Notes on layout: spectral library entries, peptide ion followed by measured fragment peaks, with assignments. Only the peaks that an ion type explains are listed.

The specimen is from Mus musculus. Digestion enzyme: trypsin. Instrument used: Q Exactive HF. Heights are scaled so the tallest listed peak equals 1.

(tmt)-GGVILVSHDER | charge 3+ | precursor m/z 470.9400
102.056   0.052 Imm-E | 110.072   0.416 Imm-H | 112.087   0.065 Imm-R-NH3 | 158.093   0.089 y1-NH3+ | 175.119   0.451 y1+ | 197.104   0.040 int. SH-CO
225.099   0.166 int. SH | 230.171   0.474 cleaved tag | 253.093   0.072 int. HD | 278.628   0.081 y4++ | 286.151   0.031 y2-H2O+ | 287.135   0.038 y2-NH3+
287.192   0.052 b1+ | 304.162   0.594 y2+ | 316.219   0.043 a2+ | 322.144   0.038 y5++ | 340.125   0.092 int. SHD | 344.213   0.260 b2+
415.287   0.450 a3+ | 419.189   0.100 y3+ | 443.282   1.000 b3+ | 528.372   0.139 a4+ | 556.252   0.059 y4+ | 556.367   0.717 b4+
641.458   0.033 a5+ | 643.281   0.247 y5+ | 669.451   0.170 b5+ | 742.350   0.137 y6+ | 855.434   0.045 y7+
Match confidence: good, 90%

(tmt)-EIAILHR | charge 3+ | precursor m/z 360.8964
110.072   0.334 Imm-H | 112.087   0.040 Imm-R-NH3 | 156.593   0.075 y2++ | 157.109   0.037 y1-H2O+ | 158.093   0.088 y1-NH3+ | 175.119   0.568 y1+
213.135   0.029 y3++ | 223.156   0.050 int. LH-CO | 230.170   0.236 cleaved tag | 251.150   0.151 int. LH | 294.168   0.043 y2-H2O+ | 295.152   0.138 y2-NH3+
312.178   0.303 y2+ | 331.218   0.269 a1+ | 359.213   1.000 b1+ | 364.234   0.018 int. ILH | 408.236   0.055 y3-NH3+ | 425.262   0.414 y3+
444.302   0.260 a2+ | 472.297   0.748 b2+ | 515.340   0.114 a3+ | 538.347   0.117 y4+ | 543.335   0.539 b3+ | 609.384   0.025 y5+
628.423   0.017 a4+ | 656.419   0.039 b4+
Match confidence: firm, 99%

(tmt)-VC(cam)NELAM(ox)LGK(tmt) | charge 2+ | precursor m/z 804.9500
102.056   0.029 Imm-E | 230.171   1.000 cleaved tag | 301.244   0.174 a1+ | 329.239   0.167 b1+ | 376.276   0.321 y1+ | 433.297   0.117 y2+
489.271   0.042 b2+ | 546.383   0.060 y3+ | 575.319   0.030 a3+ | 603.315   0.027 b3+ | 629.421   0.080 y4-CH4SO+ | 700.458   0.080 y5-CH4SO+
704.361   0.080 a4+ | 732.355   0.134 b4+ | 772.950   0.246 precursor-CH4SO++ | 813.541   0.044 y6-CH4SO+ | 817.444   0.037 a5+ | 845.440   0.105 b5+
916.480   0.104 b6+ | 999.515   0.066 b7-CH4SO+ | 1216.659   0.028 y9-CH4SO+
Match confidence: firm, 99%